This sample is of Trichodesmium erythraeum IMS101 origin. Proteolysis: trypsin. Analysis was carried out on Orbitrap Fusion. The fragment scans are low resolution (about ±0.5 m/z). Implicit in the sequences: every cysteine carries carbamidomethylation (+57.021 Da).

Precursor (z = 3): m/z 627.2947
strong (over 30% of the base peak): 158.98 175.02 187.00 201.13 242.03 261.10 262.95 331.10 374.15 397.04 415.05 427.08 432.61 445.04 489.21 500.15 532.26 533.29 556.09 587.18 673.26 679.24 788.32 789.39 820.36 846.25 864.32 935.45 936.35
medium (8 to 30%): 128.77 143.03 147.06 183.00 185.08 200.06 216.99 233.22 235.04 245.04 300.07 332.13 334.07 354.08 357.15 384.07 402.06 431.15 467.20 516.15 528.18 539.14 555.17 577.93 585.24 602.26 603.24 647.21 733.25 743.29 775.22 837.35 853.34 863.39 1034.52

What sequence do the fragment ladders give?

From precursor m/z 627.2947 and charge 3+, the neutral mass comes to 1878.862 Da.

y ladder from the C-terminus, baseline water + proton = 19.018:
y1 147.06: +128.04 = K/Q
y2 261.10: +114.04 = N
y3 374.15: +113.05 = L/I
y4 489.21: +115.06 = D
y5 602.26: +113.05 = L/I
y6 673.26: +71.00 = A
y7 788.32: +115.06 = D
y8 935.45: +147.13 = F
y9 1034.52: +99.07 = V
Last y ion to whole peptide (MH+): 845.35 = a gap, left open

b ions read from the N-terminal end; the starting point is a proton (1.007):
b(n) 445.04: +444.03 = a gap, left open
b(n) 516.15: +71.11 = A
b(n) 775.22: +259.07 = a gap that could be C(+57.02) + V, or K/Q + M
b(n) 846.25: +71.03 = A

These singly charged ions give only part of the sequence: <gap 444.03>A<gap 259.07>AVFDALDLN(K/Q). Read L as L or I.

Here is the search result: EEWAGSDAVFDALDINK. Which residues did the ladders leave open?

444.03 Da is EEW, whose residues add up to 444.164.
259.07 Da is GSD, whose residues add up to 259.080.
The whole peptide comes to 1878.864 Da, against 1878.862 measured.

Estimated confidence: 99%
Interpreted peaks: y_1+ 147.06, immonium W 158.98, y_4++ 245.04, y_2+ 261.10, y_3-NH3+ 357.15, y_3+ 374.15, b_3-H2O+ 427.08, b_3+ 445.04, y_4+ 489.21, b_4+ 516.15, b_5-H2O+ 555.17, y_5-NH3+ 585.24, y_5+ 602.26, y_6+ 673.26, b_7+ 775.22, y_7+ 788.32, b_8+ 846.25, y_8+ 935.45, y_9+ 1034.52